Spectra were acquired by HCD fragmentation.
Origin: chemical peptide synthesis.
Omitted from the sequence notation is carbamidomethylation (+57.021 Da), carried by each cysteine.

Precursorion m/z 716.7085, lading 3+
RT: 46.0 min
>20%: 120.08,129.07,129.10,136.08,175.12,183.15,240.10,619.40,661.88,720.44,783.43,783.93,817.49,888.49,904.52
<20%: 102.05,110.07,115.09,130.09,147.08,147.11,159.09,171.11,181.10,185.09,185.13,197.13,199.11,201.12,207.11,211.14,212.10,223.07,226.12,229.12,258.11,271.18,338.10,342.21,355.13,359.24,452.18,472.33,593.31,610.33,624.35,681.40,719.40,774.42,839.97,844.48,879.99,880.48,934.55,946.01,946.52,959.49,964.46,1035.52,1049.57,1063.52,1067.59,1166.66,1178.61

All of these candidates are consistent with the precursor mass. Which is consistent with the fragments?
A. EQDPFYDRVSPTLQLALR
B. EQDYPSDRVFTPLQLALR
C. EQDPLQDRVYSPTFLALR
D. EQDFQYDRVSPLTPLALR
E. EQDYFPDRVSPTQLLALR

Option C: EQDPLQDRVYSPTFLALR.

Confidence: almost certain, 99%
Fragment matches:
y15^2: 888.49
imm. Y: 136.08
imm. F: 120.08
b2-18: 240.10
y7: 817.49
y1: 175.12
y8: 904.52
y13^2 M+1: 783.93
y5: 619.40
y13^2: 783.43
int PL-28: 183.15
y6: 720.44
y11^2: 661.88
b3-18: 355.13
y9: 1067.59
y12^2: 719.40
y16^2 M+1: 946.52
y4: 472.33
y14^2: 839.97
int PT-18: 181.10
b4-18: 452.18
int PLQDR: 610.33
b8-18: 964.46
y16^2: 946.01
y13-18^2: 774.42
int PL: 211.14
y3: 359.24
y2-17: 271.18
y9-18: 1049.57
b2: 258.11
a1: 102.05
int PT-28: 171.11
b9-18: 1063.52
y10: 1166.66
int LA: 185.13
int PT: 199.11
int SP: 185.09
y3-17: 342.21